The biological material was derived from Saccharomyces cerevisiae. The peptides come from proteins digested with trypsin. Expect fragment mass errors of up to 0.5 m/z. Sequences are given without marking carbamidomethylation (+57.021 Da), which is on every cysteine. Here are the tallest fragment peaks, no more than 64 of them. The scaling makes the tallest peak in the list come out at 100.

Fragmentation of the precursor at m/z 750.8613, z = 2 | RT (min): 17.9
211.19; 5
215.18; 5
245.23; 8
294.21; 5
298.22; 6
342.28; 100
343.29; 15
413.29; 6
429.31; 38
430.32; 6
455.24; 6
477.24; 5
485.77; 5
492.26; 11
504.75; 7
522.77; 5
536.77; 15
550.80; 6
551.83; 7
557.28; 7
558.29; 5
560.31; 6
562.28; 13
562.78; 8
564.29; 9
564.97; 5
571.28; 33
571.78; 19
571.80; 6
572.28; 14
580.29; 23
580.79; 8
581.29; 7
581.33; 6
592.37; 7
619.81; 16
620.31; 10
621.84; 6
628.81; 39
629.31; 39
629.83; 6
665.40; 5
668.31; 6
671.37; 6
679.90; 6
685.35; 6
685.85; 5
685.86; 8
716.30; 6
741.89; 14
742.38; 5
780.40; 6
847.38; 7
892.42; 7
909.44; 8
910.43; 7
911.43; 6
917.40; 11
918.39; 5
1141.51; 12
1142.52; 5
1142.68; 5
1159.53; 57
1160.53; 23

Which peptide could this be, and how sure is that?
ELPSHSEEYSPLL (0.99)

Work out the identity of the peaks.
a(2) 215.18
y(2) 245.23
y(3) 342.28
y(4) 429.31
y(4)+i 430.32
b(9)^2 536.77
b(5) 564.29
b(10)-H2O^2 571.28
b(10)^2 580.29
y(5) 592.37
b(11)-H2O^2 619.81
b(11)^2 628.81
parent-H2O^2 741.89
b(7) 780.40
b(8) 909.44
b(10)-H2O 1141.51
b(10)-H2O+i 1142.52
b(10) 1159.53
b(10)+i 1160.53

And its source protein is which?
Vacuolar transporter chaperone complex subunit 2 (VTC2, P43585), residues 152 to 164.